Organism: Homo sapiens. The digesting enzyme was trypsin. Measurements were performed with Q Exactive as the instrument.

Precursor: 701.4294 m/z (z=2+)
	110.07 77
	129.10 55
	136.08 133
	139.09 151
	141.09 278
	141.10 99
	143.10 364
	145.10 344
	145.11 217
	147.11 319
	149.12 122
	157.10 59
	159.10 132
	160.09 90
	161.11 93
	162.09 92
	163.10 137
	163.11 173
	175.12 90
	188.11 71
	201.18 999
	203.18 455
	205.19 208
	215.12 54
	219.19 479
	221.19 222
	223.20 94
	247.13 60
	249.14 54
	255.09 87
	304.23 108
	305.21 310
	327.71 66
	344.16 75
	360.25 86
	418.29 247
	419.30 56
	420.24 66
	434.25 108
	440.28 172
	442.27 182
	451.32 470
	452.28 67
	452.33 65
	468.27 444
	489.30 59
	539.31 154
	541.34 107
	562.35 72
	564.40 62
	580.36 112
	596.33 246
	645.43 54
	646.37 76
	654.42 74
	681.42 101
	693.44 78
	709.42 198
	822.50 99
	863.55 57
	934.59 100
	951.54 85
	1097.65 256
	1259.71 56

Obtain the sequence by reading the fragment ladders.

The precursor m/z of 701.4294 at charge 2+ translates to a neutral mass of 1400.844 Da.

y series, reading in from the C-terminus, initial value water plus a proton (19.018):
y1 451.32: +432.30 = K(+304.21)
y2 580.36: +129.04 = E
y3 693.44: +113.08 = L/I
y5 863.55: +170.11 = maybe A + V, or G + L/I; order not shown
y6 934.59: +71.04 = A
The whole peptide (MH+) lies 467.26 above the last y ion, matching Y with the terminal +304.21

b series (read from the N-terminus; start 1.007, a proton):
b1 468.27: +467.26 = Y with the terminal +304.21
b2 539.31: +71.04 = A
b3 596.33: +57.02 = G
b4 709.42: +113.09 = L/I
b5 822.50: +113.08 = L/I
b6 951.54: +129.04 = E
From the last b ion up to MH+ less water: 432.30 = K(+304.21)

It matches [iTRAQ8plex]-YAGLLEK[iTRAQ8plex], which is 1400.849 Da by calculation. The masses do not tell L from I, so that choice is not read from the ladders.

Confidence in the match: high
Peak labels:
ion	m/z
y1	451.32
b1	468.27
intact tag	305.21
b3	596.33
b4	709.42
a1	440.28
b2	539.31
immonium Y	136.08
y2	580.36
a4	681.42
y6	934.59
b5	822.50
b6	951.54
y3	693.44
y2-H2O	562.35
y5	863.55